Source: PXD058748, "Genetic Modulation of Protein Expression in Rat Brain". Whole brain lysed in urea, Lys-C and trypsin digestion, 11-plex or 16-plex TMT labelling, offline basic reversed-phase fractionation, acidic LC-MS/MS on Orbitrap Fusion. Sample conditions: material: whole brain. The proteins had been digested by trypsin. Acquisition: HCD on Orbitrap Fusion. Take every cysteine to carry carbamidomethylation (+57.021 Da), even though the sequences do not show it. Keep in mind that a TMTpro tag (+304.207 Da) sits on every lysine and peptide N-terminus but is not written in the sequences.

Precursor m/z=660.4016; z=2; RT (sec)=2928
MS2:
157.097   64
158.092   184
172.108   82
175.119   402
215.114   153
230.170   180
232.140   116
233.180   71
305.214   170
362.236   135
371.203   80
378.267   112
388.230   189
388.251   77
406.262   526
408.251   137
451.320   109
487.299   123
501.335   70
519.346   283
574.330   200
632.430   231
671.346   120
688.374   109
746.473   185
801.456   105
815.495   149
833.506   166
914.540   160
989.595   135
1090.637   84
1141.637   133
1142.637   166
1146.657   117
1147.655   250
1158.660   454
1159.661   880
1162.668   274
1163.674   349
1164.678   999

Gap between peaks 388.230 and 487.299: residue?
Observed 99.069, residue mass 99.068, matched to valine (V).

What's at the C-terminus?
Arginine, R.

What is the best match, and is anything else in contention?
  TLLNSVGVGR: 99%

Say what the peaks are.
175.119 y1; 232.140 y2; 388.230 y4; 487.299 y5; 574.330 y6; 688.374 y7; 801.456 y8; 914.540 y9; 406.262 b1; 519.346 b2; 632.430 b3; 746.473 b4; 833.506 b5; 989.595 b7; 158.092 y1-NH3; 215.114 y2-NH3; 371.203 y4-NH3; 671.346 y7-NH3; 501.335 b2-H2O; 815.495 b5-H2O; 378.267 a1; 157.097 internal VG; 305.214 cleaved tag

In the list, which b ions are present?
b1, b2, b3, b4, b5 and b7.

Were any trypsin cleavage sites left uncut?
No site was missed.

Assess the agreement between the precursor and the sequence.
Calculated m/z: 660.4019; error: -0.5 ppm.

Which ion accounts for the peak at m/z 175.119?
m/z 175.119, ion y1, the last residue (R), charge 1+.